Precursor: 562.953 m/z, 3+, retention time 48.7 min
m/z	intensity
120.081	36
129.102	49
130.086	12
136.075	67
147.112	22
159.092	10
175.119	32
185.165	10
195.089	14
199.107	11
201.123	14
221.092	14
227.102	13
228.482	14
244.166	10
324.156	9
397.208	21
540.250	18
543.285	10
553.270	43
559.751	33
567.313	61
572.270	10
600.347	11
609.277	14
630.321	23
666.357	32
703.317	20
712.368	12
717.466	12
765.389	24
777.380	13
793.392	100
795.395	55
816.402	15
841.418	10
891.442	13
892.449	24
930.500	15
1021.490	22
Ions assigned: 793.39 [b7+] | 136.08 [Imm-Y] | 795.40 [y6+] | 553.27 [y4+] | 175.12 [y1+] | 666.36 [y5+] | 765.39 [a7+] | 892.45 [b8+] | 630.32 [b6+] | 1021.49 [b9+] | 201.12 [internal-LS] | 777.38 [y6-H2O+] | 543.29 [b5+]
Candidates, best first:
1) ALRSDSYVELSQYR 99%
Modifications: none | Monoisotopic mass: 1685.8373 Da | Bond coverage: 7 of 13 | From protein: Nuclear cap-binding protein subunit 2 (NCBP2, P52298) | Species: Homo sapiens | Measured neutral mass: 1685.837 Da

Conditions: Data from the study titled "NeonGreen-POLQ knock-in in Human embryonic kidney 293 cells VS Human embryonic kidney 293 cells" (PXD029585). The biological source of the sample is Homo sapiens. Recorded for this sample: strain: HEK-293T; material: nuclear extract; extract: mNeonGreen-Trap immunoprecipitation. Enzyme used for proteolysis: trypsin. Fragmentation by HCD; spectra measured on Orbitrap Exploris 480.